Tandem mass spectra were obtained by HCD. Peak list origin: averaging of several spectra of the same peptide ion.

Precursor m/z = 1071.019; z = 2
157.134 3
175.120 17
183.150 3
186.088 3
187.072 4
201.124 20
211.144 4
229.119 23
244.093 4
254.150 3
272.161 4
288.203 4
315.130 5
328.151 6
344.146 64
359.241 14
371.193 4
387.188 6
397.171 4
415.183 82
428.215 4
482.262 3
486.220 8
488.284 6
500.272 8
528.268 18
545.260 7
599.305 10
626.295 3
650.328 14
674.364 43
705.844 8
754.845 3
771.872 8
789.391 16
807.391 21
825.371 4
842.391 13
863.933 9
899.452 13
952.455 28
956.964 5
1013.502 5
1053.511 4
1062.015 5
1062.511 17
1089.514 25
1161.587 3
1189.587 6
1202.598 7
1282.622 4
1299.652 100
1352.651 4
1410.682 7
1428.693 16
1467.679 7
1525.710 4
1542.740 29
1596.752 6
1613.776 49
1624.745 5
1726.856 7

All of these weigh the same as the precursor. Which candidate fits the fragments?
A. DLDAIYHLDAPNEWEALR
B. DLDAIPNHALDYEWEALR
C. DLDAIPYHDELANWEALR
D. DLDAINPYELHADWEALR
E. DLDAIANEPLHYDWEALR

Option E.

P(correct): 0.99
Peak assignments: 1299.65 (y10); 415.18 (b4); 344.15 (b3); 1613.78 (y13); 674.36 (y5); 1542.74 (y12); 952.46 (y7); 1089.51 (y8); 229.12 (b2); 807.39 (y13^2); 201.12 (a2); 528.27 (b5); 175.12 (y1); 1062.51 (precursor-NH3^2); 1428.69 (y11); 789.39 (y6); 359.24 (y3); 650.33 (y10^2); 899.45 (y15^2); 842.39 (b8); 599.31 (b6); 863.93 (y14^2); 705.84 (y11-H2O^2); 771.87 (y12^2); 500.27 (a5); 1726.86 (y14); 1202.60 (y9); 1467.68 (b13); 1410.68 (y11-H2O); 1189.59 (b11); 1596.75 (y13-NH3); 387.19 (a4); 488.28 (y4); 956.96 (y16^2); 1062.02 (precursor-H2O^2); 315.13 (internal-ANE); 1013.50 (y17^2); 428.22 (internal-IANE); 1525.71 (y12-NH3); 825.37 (b8-NH3); 371.19 (internal-DAIA); 397.17 (b4-H2O); 244.09 (internal-NE); 288.20 (y2); 187.07 (internal-DA); 211.14 (internal-PL); 1282.62 (y10-NH3); 1352.65 (b12); 183.15 (internal-PL-CO); 626.30 (internal-PLHYD); 1161.59 (a11); 186.09 (internal-AN)